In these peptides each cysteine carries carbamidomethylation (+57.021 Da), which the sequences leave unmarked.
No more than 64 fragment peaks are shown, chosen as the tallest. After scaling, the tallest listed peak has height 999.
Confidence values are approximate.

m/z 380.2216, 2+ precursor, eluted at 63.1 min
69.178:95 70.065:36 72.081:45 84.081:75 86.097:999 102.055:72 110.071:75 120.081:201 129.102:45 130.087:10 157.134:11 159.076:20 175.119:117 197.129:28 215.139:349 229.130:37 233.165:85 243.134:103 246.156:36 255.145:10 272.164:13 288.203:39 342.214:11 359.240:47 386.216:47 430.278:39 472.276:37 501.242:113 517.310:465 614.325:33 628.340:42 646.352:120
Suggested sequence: LESALAR (0.99)
Modified residues: none
Chemical formula: C32H58N10O11
Precursor error: -0.0 ppm
Share of listed intensity explained: 71%
Bond coverage: 6 of 6
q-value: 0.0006
Protein match: Methylcrotonoyl-CoA carboxylase subunit alpha, mitochondrial (mccc-1, O45430)
Protein's organism: Caenorhabditis elegans
Stretches of unproven order: none
Annotated peaks: 175.119 [y(1)], 246.156 [y(2)], 359.240 [y(3)], 430.278 [y(4)], 517.310 [y(5)], 646.352 [y(6)], 243.134 [b(2)], 229.130 [y(2)-NH3], 342.214 [y(3)-NH3], 628.340 [y(6)-H2O], 215.139 [a(2)], 159.076 [SA internal], 86.097 [Imm-L/I], 102.055 [Imm-E]

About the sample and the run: Biological source: Caenorhabditis elegans. The sample: material: whole animals, neuronal proteins labelled by TurboID; genotype: pkc-1(nj3) loss of function; pan-neuronal TurboID; time: young adult; extract: streptavidin-enriched proteins, total peptides. Enzyme: trypsin. Measured on Q Exactive HF (HCD).